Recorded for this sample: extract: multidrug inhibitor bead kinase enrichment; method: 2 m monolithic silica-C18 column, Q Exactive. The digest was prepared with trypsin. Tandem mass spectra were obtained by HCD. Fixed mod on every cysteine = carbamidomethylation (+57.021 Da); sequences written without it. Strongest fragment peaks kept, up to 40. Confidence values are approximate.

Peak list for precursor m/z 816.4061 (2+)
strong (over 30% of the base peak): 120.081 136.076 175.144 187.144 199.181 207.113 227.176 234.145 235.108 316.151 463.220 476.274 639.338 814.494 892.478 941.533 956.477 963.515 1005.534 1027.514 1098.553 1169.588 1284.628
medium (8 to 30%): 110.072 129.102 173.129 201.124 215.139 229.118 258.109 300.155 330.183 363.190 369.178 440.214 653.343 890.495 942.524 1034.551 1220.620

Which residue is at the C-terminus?
K, that is, lysine.

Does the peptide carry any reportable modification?
Yep: oxidation on M9.

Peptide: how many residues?
Number of residues: 15.

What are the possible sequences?
1. FSLDAAAGM[Oxidation]LYLESK [very high]

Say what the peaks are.
y2: 234.145
y3: 363.190
y4: 476.274
y5: 639.338
y8: 956.477
y9: 1027.514
y10: 1098.553
y11: 1169.588
y12: 1284.628
b2: 235.108
b4: 463.220
y1-H2O: 129.102
y8-CH4SO: 892.478
y9-CH4SO: 963.515
y10-CH4SO: 1034.551
y12-CH4SO: 1220.620
b3-H2O: 330.183
a2: 207.113
internal SL-CO: 173.129
internal SL: 201.124
internal LD: 229.118
internal DAA: 258.109
internal LDA: 300.155
internal SLD: 316.151
imm. F: 120.081
imm. Y: 136.076

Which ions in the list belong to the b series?
b2 and b4.

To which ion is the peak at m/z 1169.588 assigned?
m/z 1169.588, ion y11, the last 11 residues (AAAGMLYLESK), charge 1+.

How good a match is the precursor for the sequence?
The calculated m/z is 816.4029, so the error is +3.9 ppm.